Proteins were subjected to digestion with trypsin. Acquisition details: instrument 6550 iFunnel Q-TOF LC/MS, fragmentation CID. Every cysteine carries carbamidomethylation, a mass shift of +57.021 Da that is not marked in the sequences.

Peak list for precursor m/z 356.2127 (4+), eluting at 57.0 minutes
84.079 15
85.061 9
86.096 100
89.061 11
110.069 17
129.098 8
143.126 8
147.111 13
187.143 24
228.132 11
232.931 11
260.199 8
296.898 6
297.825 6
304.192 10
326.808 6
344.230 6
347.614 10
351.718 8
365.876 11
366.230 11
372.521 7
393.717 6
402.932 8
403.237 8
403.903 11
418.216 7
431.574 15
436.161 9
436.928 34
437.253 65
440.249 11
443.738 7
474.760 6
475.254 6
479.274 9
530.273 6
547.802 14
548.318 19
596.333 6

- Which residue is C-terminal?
  K, that is, lysine.

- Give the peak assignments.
  86.096 [imm(L/I)]; 110.069 [imm(H)]; 147.111 [y1]; 187.143 [a2]; 228.132 [int. VQ]; 260.199 [y2]; 403.237 [y10^3]; 436.928 [y11^3]; 479.274 [y8^2]; 547.802 [y9^2]

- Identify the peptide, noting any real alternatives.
  LTLHGLVQHYIK, 99%

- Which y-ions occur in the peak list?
  y1, y2, y8, y9, y10 and y11.

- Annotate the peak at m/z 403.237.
  Identity of m/z 403.237: y10^3 - the last 10 residues (LHGLVQHYIK), charge 3+.

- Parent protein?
  RNA helicase (L484_025789, W9R3U5, Morus notabilis), residues 293 to 304 (other genes whose proteins hold it: 1).

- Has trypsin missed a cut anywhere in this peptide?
  None present.